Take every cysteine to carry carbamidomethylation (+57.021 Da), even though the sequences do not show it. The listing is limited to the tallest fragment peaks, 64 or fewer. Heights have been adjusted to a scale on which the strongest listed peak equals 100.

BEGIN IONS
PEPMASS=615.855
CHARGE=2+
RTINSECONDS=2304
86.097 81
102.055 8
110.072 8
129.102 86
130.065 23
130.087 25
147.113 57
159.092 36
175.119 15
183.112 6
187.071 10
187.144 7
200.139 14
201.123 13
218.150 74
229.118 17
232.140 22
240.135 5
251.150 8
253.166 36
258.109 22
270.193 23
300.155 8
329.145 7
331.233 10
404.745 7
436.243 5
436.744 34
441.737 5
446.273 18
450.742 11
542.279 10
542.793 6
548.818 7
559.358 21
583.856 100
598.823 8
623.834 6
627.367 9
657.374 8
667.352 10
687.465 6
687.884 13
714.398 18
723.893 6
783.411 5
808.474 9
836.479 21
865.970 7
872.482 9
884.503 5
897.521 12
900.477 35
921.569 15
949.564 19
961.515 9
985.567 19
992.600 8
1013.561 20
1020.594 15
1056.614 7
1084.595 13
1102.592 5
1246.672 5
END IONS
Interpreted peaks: 86.097 [imm. L/I]; 129.102 [y1-18]; 130.087 [y1-17]; 147.113 [y1]; 159.092 [imm. W]; 200.139 [y2-18]; 201.123 [y2-17]; 218.150 [y2]; 253.166 [b2-17]; 270.193 [b2]; 331.233 [y3]; 441.737 [b7-18^2]; 450.742 [b7^2]; 583.856 [precursor-64^2]; 627.367 [b5]; 714.398 [b6]; 836.479 [b7-64]; 872.482 [a7]; 897.521 [y8-64]; 900.477 [b7]; 949.564 [b8-64]; 961.515 [y8]; 985.567 [a8]; 1013.561 [b8]; 1020.594 [b9-64]; 1084.595 [b9]
Candidates, best first: {"LRPLM(ox)SWIAK": "99%"}
Mods: oxidation on M5; Molecular formula: C57H95N15O13S; Monoisotopic mass: 1229.6954 Da; Bond coverage: 6 of 9; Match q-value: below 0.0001; From protein: Ketol-acid reductoisomerase (NADP(+)) (ilvC, Q0RDI8); Location: 321-330; Protein's organism: Frankia alni; Residues whose order the peaks leave open: L1-R2, P3-M5

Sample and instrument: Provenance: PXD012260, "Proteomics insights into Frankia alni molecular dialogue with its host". The sample derives from Frankia alni ACN14a. Conditions of this sample: strain: ACN14a. Peptides were produced with trypsin as the protease. MS instrument: Q Exactive.